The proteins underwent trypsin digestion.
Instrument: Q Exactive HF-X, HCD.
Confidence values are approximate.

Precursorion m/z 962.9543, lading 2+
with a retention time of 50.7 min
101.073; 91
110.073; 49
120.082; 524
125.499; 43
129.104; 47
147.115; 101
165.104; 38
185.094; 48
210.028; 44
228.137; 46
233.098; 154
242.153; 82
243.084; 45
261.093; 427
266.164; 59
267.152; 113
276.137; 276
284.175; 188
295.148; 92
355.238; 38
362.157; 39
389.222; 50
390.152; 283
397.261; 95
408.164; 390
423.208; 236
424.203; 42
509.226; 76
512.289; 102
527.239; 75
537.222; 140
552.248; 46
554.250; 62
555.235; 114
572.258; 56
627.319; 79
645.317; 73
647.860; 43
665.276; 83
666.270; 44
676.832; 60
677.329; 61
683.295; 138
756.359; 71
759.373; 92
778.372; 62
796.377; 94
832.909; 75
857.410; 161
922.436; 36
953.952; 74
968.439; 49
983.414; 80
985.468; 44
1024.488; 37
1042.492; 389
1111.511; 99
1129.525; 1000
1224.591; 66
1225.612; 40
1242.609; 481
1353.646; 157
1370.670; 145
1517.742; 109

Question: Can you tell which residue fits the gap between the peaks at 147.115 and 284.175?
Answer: gap=137.060; residue=histidine (H); residue mass=137.059

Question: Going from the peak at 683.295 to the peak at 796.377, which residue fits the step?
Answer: Measured gap 113.082 versus residue mass 113.084: a match to leucine or isoleucine (L/I).

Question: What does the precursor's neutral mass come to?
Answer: 1923.894 Da, which is the difference m/z − 1.00728 multiplied by 2.

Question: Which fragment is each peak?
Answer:
147.115 y1 +K
284.175 y2 +H
397.261 y3 +L
512.289 y4 +D
627.319 y5 +D
756.359 y6 +E
857.410 y7 +T
985.468 y8 +Q
1042.492 y9 +G
1129.525 y10 +S
1242.609 y11 +I
1370.670 y12 +Q
1517.742 y13 +F
759.373 y13 2+
832.909 y14 2+ +F
261.093 b2 +EM
408.164 b3 +F
555.235 b4 +F
683.295 b5 +Q
796.377 b6 +I
129.104 y1-H2O
266.164 y2-H2O
267.152 y2-NH3
968.439 y8-NH3
1024.488 y9-H2O
1111.511 y10-H2O
1224.591 y11-H2O
1353.646 y12-NH3
676.832 y12-H2O 2+
677.329 y12-NH3 2+
243.084 b2-H2O
390.152 b3-H2O
537.222 b4-H2O
666.270 b5-NH3
778.372 b6-H2O
233.098 a2
527.239 a4
953.952 parent-H2O 2+
242.153 internal QI
276.137 internal FQ
295.148 internal FF
389.222 internal FQI
423.208 internal FFQ
554.250 internal MFFQ
101.073 imm Q
110.073 imm H
120.082 imm F

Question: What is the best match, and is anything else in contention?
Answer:
1. EMFFQISGQTEDDLHK, probability 0.99

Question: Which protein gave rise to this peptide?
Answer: Trigger factor (tig, A0AB35FYB7, Leuconostoc gelidum), residues 337 to 352 (shared; other genes: 1).